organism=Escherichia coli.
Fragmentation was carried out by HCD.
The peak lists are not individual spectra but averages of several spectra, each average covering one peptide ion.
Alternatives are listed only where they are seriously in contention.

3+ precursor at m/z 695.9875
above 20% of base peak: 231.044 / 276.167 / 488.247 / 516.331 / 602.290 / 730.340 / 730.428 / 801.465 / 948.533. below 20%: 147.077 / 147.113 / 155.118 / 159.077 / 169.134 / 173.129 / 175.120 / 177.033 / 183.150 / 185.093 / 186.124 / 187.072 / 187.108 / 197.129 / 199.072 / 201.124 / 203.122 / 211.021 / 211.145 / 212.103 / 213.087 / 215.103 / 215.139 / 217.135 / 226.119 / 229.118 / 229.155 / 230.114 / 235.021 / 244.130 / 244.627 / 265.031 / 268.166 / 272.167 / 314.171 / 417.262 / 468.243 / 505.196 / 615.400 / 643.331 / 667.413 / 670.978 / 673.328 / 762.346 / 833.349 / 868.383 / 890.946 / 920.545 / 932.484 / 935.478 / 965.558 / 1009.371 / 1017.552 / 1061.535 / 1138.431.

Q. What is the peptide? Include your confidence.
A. RLFVVDAFC[+305.0682]GANPDTR [confident, 99%]

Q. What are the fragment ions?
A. 159.08 internal DA-28, 175.12 y1, 185.09 internal PD-28, 187.07 internal DA, 187.11 internal VD-28, 212.10 internal NP, 213.09 internal PD, 215.10 internal VD, 244.63 y4(2+), 276.17 y2, 314.17 internal VVD, 417.26 b3, 488.25 y4, 516.33 b4, 602.29 y5, 615.40 b5, 673.33 y6, 730.43 b6, 801.47 b7, 920.55 a8, 948.53 b8, 1138.43 y8

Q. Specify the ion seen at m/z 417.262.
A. m/z 417.262 is assigned as b3, that is, the first 3 residues (RLF), charge 1+.

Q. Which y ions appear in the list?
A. y1, y2, y4, y5, y6 and y8.

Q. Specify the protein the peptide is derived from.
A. Phosphoenolpyruvate carboxykinase (ATP) (pckA, P22259), residues 117 to 132.

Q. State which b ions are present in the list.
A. b3, b4, b5, b6, b7 and b8.